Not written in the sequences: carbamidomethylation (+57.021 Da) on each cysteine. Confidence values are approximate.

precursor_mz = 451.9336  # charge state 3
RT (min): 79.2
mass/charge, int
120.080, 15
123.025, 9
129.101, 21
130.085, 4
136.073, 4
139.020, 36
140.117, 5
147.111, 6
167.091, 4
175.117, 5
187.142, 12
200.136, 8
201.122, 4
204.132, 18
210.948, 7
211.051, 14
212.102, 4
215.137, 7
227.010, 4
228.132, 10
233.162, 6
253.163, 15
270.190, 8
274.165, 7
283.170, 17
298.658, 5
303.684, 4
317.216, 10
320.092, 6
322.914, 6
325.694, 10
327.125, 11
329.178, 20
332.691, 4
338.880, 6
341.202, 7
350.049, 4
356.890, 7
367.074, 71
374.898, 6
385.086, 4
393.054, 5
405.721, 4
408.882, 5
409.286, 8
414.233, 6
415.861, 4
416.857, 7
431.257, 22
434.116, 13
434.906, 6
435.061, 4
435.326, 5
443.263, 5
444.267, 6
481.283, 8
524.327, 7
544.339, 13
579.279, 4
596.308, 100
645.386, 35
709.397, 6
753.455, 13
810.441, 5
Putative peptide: IRPNDITINIGK
Posterior probability: 0.99
Modified residues: none
Calculated monoisotopic mass: 1352.7776 Da
Precursor mass error: +1.0 ppm
Matched intensity: 45%
Bonds covered: 9 of 11
Ion assignments:
y1-H2O: 129.10
y1-NH3: 130.09
y1: 147.11
b3-H2O 2+: 175.12
y2: 204.13
b2-NH3: 253.16
b2: 270.19
b5 2+: 298.66
y3: 317.22
PND internal: 327.13
TIN internal: 329.18
b7 2+: 405.72
y4-NH3: 414.23
y4: 431.26
b4: 481.28
y5: 544.34
b5-NH3: 579.28
b5: 596.31
y6: 645.39
b6: 709.40
b7: 810.44

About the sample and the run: Conditions of this sample: organism: Nicotiana benthamiana. Cleavage enzyme: trypsin. These are HCD spectra acquired on Orbitrap Exploris 480.